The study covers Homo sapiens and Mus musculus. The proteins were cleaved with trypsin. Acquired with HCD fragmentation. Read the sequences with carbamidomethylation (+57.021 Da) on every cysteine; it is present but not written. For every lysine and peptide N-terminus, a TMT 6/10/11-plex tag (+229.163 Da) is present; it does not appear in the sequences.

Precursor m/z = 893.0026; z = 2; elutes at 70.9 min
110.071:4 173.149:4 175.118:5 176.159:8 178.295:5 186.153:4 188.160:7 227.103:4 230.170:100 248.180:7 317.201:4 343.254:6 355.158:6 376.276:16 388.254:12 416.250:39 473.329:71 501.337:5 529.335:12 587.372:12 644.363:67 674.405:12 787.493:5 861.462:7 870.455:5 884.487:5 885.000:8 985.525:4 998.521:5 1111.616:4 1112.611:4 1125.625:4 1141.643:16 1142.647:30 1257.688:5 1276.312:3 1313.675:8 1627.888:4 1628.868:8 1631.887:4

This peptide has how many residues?
A total of 11 residues.

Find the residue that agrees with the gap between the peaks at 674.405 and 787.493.
Here the gap is 113.088, a match for leucine or isoleucine (L/I) with its residue mass of 113.084.

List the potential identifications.
WIDPEQLSNPK (99%)

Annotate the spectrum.
376.276 -> y1 +K, 473.329 -> y2 +P, 587.372 -> y3 +N, 674.405 -> y4 +S, 787.493 -> y5 +L, 1141.643 -> y8 +PEQ, 416.250 -> b1 +W, 529.335 -> b2 +I, 644.363 -> b3 +D, 870.455 -> b5 +PE, 998.521 -> b6 +Q, 388.254 -> a1, 501.337 -> a2, 884.487 -> precursor-NH3(2+), 227.103 -> internal PE, 230.170 -> cleaved tag

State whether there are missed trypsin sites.
No, none.

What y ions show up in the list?
y1, y2, y3, y4, y5 and y8.

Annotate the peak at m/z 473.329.
The signal at m/z 473.329 is annotated y2: the last 2 residues (PK), charge 1+.

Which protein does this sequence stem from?
Zinc finger protein ZIC 2 (ZIC2, O95409, Homo sapiens), residues 260 to 270 (other genes whose proteins hold it: 1).